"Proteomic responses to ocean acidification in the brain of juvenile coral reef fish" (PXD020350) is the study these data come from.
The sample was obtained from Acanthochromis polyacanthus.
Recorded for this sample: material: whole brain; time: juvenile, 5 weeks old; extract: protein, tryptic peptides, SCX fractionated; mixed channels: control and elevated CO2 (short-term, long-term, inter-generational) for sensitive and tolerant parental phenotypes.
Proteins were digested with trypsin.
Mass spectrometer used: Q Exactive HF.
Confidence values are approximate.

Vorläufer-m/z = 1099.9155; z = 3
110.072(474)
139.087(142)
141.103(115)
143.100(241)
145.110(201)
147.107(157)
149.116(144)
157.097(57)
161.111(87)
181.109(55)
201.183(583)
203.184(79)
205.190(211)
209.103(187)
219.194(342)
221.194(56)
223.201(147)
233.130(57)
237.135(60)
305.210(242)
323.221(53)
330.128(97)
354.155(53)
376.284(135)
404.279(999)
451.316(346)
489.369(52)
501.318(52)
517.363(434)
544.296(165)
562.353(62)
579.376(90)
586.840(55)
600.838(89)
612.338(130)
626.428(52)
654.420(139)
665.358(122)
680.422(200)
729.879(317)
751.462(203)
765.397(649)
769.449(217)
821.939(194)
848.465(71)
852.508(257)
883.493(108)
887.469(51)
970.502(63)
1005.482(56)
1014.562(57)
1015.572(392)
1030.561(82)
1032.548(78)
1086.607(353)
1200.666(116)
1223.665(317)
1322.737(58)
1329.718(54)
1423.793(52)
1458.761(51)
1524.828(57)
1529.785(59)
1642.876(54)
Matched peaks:
| m/z | ion |
|---|---|
| 451.316 | y1 +K[iTRAQ8plex] |
| 579.376 | y2 +Q |
| 680.422 | y3 +T |
| 751.462 | y4 +A |
| 852.508 | y5 +T |
| 1015.572 | y6 +Y |
| 1086.607 | y7 +A |
| 1223.665 | y8 +H |
| 612.338 | y8^2+ |
| 1322.737 | y9 +V |
| 1423.793 | y10 +T |
| 1524.828 | y11 +T |
| 404.279 | b1 +[iTRAQ8plex]-V |
| 517.363 | b2 +I |
| 654.420 | b3 +H |
| 769.449 | b4 +D |
| 883.493 | b5 +N |
| 1030.561 | b6 +F |
| 544.296 | b7^2+ +G |
| 1200.666 | b8 +I |
| 600.838 | b8^2+ |
| 1329.718 | b9 +E |
| 665.358 | b9^2+ |
| 1458.761 | b10 +E |
| 729.879 | b10^2+ |
| 1529.785 | b11 +A |
| 765.397 | b11^2+ |
| 1642.876 | b12 +L |
| 821.939 | b12^2+ |
| 887.469 | b13^2+ +M |
| 562.353 | y2-17 |
| 376.284 | a1 |
| 489.369 | a2 |
| 626.428 | a3 |
| 181.109 | HA-28 internal |
| 209.103 | HA internal |
| 237.135 | VH internal |
| 330.128 | EEA internal |
| 110.072 | imm. H |
| 305.210 | whole tag |
Peptide matches:
1. [iTRAQ8plex]-VIHDNFGIEEALMTTVHAYTATQK[iTRAQ8plex] | 99%
Modifications: an iTRAQ 8-plex tag on the N-terminus and an iTRAQ 8-plex tag on K24 | Calculated monoisotopic mass: 3296.7325 Da | Mass error: -2.4 ppm | Backbone bonds with an ion: 23 of 23 | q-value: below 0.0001 | Order not fixed by the main ion series: none